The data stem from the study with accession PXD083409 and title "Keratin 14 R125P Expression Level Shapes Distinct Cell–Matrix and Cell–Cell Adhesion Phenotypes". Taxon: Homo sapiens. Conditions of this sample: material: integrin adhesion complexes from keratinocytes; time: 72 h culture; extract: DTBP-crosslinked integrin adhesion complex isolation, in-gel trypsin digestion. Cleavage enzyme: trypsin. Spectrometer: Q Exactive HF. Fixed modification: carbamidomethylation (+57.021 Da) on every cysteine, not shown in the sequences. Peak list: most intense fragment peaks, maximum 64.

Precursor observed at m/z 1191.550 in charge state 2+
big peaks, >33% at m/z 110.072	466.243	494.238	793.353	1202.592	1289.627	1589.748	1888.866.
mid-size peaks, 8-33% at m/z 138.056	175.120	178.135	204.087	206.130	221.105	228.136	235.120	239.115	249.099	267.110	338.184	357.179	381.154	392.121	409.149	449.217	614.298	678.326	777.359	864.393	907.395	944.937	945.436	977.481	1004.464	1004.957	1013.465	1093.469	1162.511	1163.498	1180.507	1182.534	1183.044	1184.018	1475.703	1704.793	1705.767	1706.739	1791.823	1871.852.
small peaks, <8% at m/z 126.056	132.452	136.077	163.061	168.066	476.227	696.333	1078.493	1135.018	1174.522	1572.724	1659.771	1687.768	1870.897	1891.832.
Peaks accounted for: 494.238 [b4], 110.072 [H immonium], 1888.866 [y15], 466.243 [a4], 1202.592 [y9], 1589.748 [y12], 793.353 [b7], 1289.627 [y10], 338.184 [y2], 267.110 [internal EH], 945.436 [y15^2 iso1], 1004.957 [y16-17^2], 1475.703 [y11], 175.120 [y1], 864.393 [y6], 944.937 [y15^2], 1183.044 [parent-17^2], 235.120 [internal HP], 449.217 [y3-18], 1791.823 [y14], 228.136 [b2], 977.481 [y7], 1004.464 [y16-18^2], 381.154 [internal NEH], 357.179 [b3], 1013.465 [y16^2], 1180.507 [b10], 1871.852 [y15-17], 1182.534 [parent-18^2], 678.326 [b6], 239.115 [internal EH-28], 907.395 [b8], 614.298 [y4], 777.359 [y5], 249.099 [internal EH-18], 1093.469 [b9], 136.077 [Y immonium], 1572.724 [y12-17], 476.227 [b4-18], 1135.018 [y18^2]
Possible identities: {"LNEHPSN[Deamidated]NWSPQLSYFEYR": 0.99}
Formula: C108H148N28O34 | Share of listed intensity explained: 80% | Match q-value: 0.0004 | Protein's organism: Homo sapiens | Precursor neutral mass: 2381.085 Da